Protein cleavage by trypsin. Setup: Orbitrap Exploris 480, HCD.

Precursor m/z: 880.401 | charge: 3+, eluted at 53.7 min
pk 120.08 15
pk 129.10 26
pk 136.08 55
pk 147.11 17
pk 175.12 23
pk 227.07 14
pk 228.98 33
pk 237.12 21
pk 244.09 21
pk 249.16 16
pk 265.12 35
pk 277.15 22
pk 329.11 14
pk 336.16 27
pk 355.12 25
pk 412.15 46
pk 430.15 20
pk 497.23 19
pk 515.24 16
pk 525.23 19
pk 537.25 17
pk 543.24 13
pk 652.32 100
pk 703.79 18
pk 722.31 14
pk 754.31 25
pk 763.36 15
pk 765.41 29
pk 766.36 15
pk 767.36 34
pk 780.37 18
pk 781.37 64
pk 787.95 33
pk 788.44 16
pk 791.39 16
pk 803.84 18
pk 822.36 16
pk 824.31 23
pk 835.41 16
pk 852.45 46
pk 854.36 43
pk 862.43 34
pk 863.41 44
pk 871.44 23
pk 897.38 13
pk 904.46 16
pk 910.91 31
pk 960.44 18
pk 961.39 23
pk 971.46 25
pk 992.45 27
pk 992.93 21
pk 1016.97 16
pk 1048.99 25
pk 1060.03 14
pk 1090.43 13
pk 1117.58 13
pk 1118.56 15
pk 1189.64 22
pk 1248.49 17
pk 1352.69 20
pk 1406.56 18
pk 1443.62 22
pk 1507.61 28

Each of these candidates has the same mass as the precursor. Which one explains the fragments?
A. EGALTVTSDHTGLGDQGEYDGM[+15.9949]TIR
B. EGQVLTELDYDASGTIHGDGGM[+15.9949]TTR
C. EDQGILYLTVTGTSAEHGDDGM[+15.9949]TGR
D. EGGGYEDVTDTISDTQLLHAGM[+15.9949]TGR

EDQGILYLTVTGTSAEHGDDGM[+15.9949]TGR (C).

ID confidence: 99%
Explained peaks: y1 at 175.12, y5 at 537.25, y8 at 824.31, y9 at 961.39, y10 at 1090.43, y12 at 1248.49, y14 at 1406.56, y14++ at 703.79, y15 at 1507.61, y15++ at 754.31, y16++ at 803.84, y17++ at 854.36, y18++ at 910.91, y19++ at 992.45, y20++ at 1048.99, b4 at 430.15, b5 at 543.24, y9-CH4SO at 897.38, y15-CH4SO++ at 722.31, y19-CH4SO++ at 960.44, b2-H2O at 227.07, b3-H2O at 355.12, b4-H2O at 412.15, b5-H2O at 525.23, Y immonium at 136.08